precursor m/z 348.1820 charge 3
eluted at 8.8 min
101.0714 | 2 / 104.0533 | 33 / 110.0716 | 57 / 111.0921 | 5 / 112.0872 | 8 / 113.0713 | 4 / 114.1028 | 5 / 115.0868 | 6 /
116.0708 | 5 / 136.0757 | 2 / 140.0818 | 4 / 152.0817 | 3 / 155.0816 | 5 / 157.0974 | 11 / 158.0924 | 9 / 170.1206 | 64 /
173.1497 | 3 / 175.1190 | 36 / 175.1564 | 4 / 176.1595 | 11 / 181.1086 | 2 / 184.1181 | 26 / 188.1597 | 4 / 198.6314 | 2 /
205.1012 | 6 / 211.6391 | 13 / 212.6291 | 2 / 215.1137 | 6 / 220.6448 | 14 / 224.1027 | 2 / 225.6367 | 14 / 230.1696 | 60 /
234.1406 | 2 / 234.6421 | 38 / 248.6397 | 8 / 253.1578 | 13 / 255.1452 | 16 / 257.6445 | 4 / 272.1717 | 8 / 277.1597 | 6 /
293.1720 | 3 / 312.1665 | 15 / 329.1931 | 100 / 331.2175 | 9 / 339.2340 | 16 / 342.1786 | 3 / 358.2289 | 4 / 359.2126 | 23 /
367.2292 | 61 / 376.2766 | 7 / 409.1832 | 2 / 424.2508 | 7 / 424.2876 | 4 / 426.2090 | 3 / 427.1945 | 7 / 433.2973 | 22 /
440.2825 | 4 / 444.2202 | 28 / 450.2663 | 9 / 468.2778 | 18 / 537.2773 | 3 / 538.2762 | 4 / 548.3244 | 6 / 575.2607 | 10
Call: (+229.16)-HTMDGPR, probability 0.99
Matched intensity: 66%
Cleavages seen: 6 of 6
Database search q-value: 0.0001
Protein match: Heparan sulfate 2-O-sulfotransferase 1 (HS2ST1, Q7LGA3)
Position in protein: 57-63
Organism: Homo sapiens
Measured neutral mass: 1041.524 Da
Order not fixed by the main ion series: none
Fragment assignments: y1 +R (175.1190); y2 +P (272.1717); y3 +G (329.1931); y4 +D (444.2202); y5 +M (575.2607); b1 +(+229.16)-H (367.2292); b1 2+ (184.1181); b2 +T (468.2778); b2 2+ (234.6421); y1-NH3 (158.0924); y2-NH3 (255.1452); y3-NH3 (312.1665); y4-H2O (426.2090); y4-NH3 (427.1945); b2-H2O (450.2663); b2-H2O 2+ (225.6367); a1 (339.2340); a2 (440.2825); parent-H2O 3+ (342.1786); int(GP) (155.0816); imm. M (104.0533); imm. H (110.0716); imm. R-NH3 (112.0872); tag ion (230.1696)

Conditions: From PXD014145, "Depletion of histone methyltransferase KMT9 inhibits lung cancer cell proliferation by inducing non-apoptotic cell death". Taxon: Homo sapiens. The sample: strain: A549; material: cells; time: 3 days after transfection; medium: DMEM with 10% fetal calf serum; mixed conditions: siControl and siKMT9alpha knock-down, 4 replicates each. Peptides were generated by digestion with trypsin. Precursors were fragmented using HCD; instrument: Q Exactive.